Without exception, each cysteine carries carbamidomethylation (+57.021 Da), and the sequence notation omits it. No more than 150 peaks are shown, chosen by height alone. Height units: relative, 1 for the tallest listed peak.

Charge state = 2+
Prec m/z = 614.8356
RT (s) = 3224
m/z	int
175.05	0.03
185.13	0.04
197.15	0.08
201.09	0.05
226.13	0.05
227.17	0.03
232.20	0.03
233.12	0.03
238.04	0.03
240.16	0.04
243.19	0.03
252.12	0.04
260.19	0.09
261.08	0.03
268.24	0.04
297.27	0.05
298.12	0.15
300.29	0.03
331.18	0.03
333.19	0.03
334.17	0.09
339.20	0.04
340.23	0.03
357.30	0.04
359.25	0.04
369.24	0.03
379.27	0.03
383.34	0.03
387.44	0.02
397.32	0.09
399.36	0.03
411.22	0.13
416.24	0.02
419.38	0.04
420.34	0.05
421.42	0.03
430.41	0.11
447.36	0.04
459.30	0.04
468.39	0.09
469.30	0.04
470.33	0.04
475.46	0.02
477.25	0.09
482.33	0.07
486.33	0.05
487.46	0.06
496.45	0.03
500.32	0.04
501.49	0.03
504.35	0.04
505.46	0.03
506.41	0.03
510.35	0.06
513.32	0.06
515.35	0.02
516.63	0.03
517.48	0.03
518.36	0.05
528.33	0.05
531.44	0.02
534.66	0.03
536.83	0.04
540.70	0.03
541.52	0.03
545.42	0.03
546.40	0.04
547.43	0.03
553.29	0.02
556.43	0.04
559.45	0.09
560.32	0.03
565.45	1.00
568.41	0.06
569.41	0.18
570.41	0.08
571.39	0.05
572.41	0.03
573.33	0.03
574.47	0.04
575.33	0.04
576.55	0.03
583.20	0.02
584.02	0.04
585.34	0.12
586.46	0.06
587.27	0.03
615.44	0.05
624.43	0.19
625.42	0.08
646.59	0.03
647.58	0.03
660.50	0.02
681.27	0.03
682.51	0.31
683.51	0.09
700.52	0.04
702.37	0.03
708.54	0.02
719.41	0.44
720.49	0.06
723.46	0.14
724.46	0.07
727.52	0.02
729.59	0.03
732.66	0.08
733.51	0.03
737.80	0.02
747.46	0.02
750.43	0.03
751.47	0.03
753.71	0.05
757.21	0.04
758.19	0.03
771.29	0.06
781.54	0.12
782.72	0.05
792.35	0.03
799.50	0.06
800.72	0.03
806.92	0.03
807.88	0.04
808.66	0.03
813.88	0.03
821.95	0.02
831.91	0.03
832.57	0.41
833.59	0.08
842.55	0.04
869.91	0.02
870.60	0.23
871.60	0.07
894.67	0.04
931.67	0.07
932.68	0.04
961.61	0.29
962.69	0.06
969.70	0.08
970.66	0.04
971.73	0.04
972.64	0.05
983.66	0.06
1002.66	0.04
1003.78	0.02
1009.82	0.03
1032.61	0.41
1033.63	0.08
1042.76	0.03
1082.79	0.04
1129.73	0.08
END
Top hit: VPAELCEAVLK - 99%
Chemical formula: C54H93N13O17S | Calculated monoisotopic mass: 1227.6533 Da | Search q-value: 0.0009 | From protein: Sushi domain-containing protein (JEQ12_003532, A0A836CWY9) | Measured neutral mass: 1227.657 Da
Fragment assignments: 197.15 b2; 260.19 y2; 268.24 b3; 379.27 b4-H2O; 397.32 b4; 430.41 y4; 510.35 b5; 559.45 y5; 560.32 y5+i; 565.45 y10^2; 719.41 y6; 720.49 y6+i; 781.54 b7-H2O; 782.72 b7-H2O+i; 799.50 b7; 832.57 y7; 833.59 y7+i; 870.60 b8; 871.60 b8+i; 961.61 y8; 962.69 y8+i; 969.70 b9; 970.66 b9+i; 1032.61 y9; 1033.63 y9+i; 1129.73 y10

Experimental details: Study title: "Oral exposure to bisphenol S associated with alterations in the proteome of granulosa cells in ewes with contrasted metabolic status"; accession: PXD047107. Species of origin: Ovis aries. Granulosa cells lysed in SDS buffer; 50 µg protein run on SDS-PAGE, cut into 4 strips, in-gel reduced, alkylated, trypsin digested, C18 cleaned; nanoLC (C18, 90 min gradient) on LTQ Orbitrap Velos Pro, positive DDA top-20 CID. Recorded for this sample: strain: Ile-de-France; material: granulosa cells from preovulatory follicles; fraction: gel band 3. Enzyme: trypsin. Data acquired on LTQ Orbitrap Velos. Fragment tolerance: 0.5 m/z.